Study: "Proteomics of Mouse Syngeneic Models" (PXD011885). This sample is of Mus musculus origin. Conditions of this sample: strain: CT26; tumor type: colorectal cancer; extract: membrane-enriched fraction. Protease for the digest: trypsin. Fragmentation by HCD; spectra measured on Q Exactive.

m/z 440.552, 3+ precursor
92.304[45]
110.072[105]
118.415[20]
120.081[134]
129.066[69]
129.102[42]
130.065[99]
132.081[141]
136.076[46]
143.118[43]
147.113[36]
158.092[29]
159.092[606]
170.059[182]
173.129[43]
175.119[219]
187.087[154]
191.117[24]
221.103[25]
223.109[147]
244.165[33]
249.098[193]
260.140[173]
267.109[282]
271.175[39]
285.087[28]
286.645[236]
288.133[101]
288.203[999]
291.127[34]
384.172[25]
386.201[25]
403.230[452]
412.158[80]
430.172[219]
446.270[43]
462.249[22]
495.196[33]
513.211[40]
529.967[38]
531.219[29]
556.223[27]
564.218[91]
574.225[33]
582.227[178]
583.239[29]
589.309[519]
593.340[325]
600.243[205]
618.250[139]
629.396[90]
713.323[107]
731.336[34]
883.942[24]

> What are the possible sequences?
EHYTSLWDLR - firm

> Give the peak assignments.
y1 at 175.119 | y2 at 288.203 | y3 at 403.230 | y4 at 589.309 | b2 at 267.109 | b3 at 430.172 | b4 at 531.219 | b5 at 618.250 | b6 at 731.336 | y1-NH3 at 158.092 | y2-NH3 at 271.175 | y3-NH3 at 386.201 | y4-NH3++ at 286.645 | b2-H2O at 249.098 | b3-H2O at 412.158 | b4-H2O at 513.211 | b5-H2O at 600.243 | b6-H2O at 713.323 | Imm-H at 110.072 | Imm-Y at 136.076 | Imm-W at 159.092

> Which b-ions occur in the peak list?
b2, b3, b4, b5 and b6.

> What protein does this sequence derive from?
Metalloreductase STEAP2 (Steap2, Q8BWB6), residues 95 to 104.